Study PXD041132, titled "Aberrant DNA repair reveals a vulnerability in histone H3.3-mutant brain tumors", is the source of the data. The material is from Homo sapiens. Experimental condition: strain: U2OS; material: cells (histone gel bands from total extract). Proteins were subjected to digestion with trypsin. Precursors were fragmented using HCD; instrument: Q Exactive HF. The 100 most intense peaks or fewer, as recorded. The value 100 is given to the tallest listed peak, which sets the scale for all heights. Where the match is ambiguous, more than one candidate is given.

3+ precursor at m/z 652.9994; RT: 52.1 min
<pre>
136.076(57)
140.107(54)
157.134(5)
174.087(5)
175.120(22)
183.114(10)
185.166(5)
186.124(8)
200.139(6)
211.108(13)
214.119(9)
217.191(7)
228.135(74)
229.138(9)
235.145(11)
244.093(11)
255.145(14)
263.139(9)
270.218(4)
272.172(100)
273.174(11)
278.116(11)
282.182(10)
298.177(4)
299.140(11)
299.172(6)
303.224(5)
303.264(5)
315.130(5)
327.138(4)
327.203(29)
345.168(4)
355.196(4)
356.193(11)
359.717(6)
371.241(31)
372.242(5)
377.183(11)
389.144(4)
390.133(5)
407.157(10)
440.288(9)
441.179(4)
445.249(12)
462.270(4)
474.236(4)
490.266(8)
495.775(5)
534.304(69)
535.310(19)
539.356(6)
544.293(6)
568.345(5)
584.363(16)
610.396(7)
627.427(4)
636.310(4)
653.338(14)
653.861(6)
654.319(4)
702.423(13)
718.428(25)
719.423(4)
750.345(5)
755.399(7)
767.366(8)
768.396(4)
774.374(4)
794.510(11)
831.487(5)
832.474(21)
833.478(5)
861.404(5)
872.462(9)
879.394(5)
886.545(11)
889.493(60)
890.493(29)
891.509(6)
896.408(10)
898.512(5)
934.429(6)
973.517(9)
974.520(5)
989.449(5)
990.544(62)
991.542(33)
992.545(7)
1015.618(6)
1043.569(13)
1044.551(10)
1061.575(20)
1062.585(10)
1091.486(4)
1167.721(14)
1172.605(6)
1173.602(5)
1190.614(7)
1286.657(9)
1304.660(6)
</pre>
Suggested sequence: INVYYNEATGNK[Propionyl]YVPR - strong, 90%
Molecular formula: C89H133N23O27
Share of listed intensity explained: 75%
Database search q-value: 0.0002
Taxon: Homo sapiens
Observed mass: 1955.976 Da
Stretches of unproven order: I1-N2
Assigned peaks: 136.076 imm(Y), 175.120 y1, 186.124 y3^2, 200.139 a2, 211.108 b2-NH3, 214.119 int(NV), 228.135 b2, 229.138 b2 M+1, 235.145 int(VY-CO), 244.093 int(NE), 255.145 y2-NH3, 263.139 int(VY), 272.172 y2, 273.174 y2 M+1, 278.116 int(YN), 299.172 int(NK[Propionyl]), 315.130 int(NEA), 327.203 b3, 356.193 int(GNK[Propionyl]), 359.717 y5^2, 371.241 y3, 372.242 y3 M+1, 377.183 int(NVY), 389.144 int(YNE-H2O), 407.157 int(YNE), 441.179 int(YYN), 445.249 y7^2, 462.270 a4, 490.266 b4, 495.775 y8^2, 534.304 y4, 535.310 y4 M+1, 636.310 b5-NH3, 718.428 y5, 750.345 b6-NH3, 767.366 b6, 832.474 y6, 833.478 y6 M+1, 872.462 y7-NH3, 879.394 b7-NH3, 889.493 y7, 890.493 y7 M+1, 896.408 b7, 973.517 y8-NH3, 974.520 y8-NH3 M+1, 990.544 y8, 991.542 y8 M+1, 992.545 y8 M+2, 1043.569 y9-H2O, 1044.551 y9-NH3, 1061.575 y9, 1062.585 y9 M+1, 1172.605 y10-H2O, 1173.602 y10-H2O M+1, 1190.614 y10, 1286.657 y11-H2O, 1304.660 y11